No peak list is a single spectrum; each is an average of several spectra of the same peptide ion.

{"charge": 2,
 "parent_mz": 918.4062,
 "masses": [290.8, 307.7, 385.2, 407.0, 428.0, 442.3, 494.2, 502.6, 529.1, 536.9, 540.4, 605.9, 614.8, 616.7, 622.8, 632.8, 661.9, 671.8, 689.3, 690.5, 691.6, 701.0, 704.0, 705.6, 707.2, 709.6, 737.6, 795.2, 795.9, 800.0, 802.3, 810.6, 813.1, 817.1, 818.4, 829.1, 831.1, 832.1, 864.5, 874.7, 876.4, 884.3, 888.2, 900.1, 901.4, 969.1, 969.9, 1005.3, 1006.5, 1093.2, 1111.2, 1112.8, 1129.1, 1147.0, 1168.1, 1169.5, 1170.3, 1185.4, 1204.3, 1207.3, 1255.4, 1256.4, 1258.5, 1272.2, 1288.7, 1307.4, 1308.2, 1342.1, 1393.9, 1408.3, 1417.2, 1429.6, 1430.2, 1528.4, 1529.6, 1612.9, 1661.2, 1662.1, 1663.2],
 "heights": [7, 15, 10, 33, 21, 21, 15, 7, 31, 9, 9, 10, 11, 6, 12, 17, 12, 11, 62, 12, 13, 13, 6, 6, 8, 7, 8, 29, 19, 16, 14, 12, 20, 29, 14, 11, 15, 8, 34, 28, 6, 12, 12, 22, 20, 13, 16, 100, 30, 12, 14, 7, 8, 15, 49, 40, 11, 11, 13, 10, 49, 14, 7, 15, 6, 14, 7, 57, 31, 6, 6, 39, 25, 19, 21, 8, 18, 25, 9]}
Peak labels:
y3 +PLR: 385.2
y4 +G: 442.3
y5 +S: 529.1
y6 +C(+57.02): 689.3
y7 +Q: 817.1
y9 +ST: 1005.3
y10 +Y: 1168.1
y11 +S: 1255.4
y12++ +S: 671.8
y13 +S: 1429.6
y14 +V: 1528.4
b2 +FC(+57.02): 307.7
b3 +V: 407.0
b7: 831.1
b11: 1307.4
b7-H2O: 813.1
b8-H2O: 900.1
b4 or y9-H2O++: 494.2
b7 isotope: 832.1
y11 isotope: 1256.4
y14 isotope: 1529.6
Possible sequences:
  FC(+57.02)VSSSYSTQC(+57.02)SGPLR: 99%
Theoretical neutral mass: 1834.7978 Da
Matched intensity: 42%
Bond coverage: 11 of 15
Source protein: Adhesion G protein-coupled receptor B1 (Adgrb1, C0HL12)
Species: Rattus norvegicus

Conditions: The material is from Rattus norvegicus. Spectra were acquired by CID fragmentation. MS2 resolution: low (0.5 m/z tolerance).